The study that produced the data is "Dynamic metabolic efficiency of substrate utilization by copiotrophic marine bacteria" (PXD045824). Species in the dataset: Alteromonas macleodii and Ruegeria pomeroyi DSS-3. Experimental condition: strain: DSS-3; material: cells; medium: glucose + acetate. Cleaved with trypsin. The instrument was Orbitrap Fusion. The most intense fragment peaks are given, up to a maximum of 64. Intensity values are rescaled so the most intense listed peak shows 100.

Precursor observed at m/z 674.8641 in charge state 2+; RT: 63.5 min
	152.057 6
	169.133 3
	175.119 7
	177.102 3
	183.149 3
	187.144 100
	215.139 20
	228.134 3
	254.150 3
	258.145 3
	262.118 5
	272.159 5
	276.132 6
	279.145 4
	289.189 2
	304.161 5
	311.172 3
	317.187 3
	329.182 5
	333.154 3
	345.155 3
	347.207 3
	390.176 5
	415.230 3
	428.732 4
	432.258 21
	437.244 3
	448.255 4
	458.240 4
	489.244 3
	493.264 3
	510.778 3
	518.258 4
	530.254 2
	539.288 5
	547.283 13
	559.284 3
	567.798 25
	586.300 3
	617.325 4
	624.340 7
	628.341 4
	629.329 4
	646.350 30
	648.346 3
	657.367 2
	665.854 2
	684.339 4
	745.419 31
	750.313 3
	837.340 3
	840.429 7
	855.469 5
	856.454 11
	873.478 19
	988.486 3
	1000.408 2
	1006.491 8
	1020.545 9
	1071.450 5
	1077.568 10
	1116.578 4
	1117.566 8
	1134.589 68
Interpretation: TLGGFQVVDREK (high, 99%)
Calculated mass: 1347.7147 Da | Cleavages seen: 9 of 11 | Organism: Ruegeria pomeroyi | Neutral mass: 1347.714 Da | Order not fixed by the main ion series: R10-K12
Peak identities: 432.258: y_3, 547.283: y_4, 646.350: y_5, 745.419: y_6, 873.478: y_7, 437.244: y_7++, 1020.545: y_8, 510.778: y_8++, 1077.568: y_9, 539.288: y_9++, 1134.589: y_10, 567.798: y_10++, 624.340: y_11++, 215.139: b_2, 272.159: b_3, 329.182: b_4, 258.145: y_2-H2O, 415.230: y_3-NH3, 530.254: y_4-NH3, 628.341: y_5-H2O, 629.329: y_5-NH3, 855.469: y_7-H2O, 856.454: y_7-NH3, 428.732: y_7-NH3++, 1116.578: y_10-H2O, 1117.566: y_10-NH3, 559.284: y_10-NH3++, 254.150: b_3-H2O, 311.172: b_4-H2O, 458.240: b_5-H2O, 586.300: b_6-H2O, 187.144: a_2, 665.854: precursor-H2O++, 228.134: int QV, 262.118: int GGF, 276.132: int FQ, 333.154: int GFQ, 390.176: int GGFQ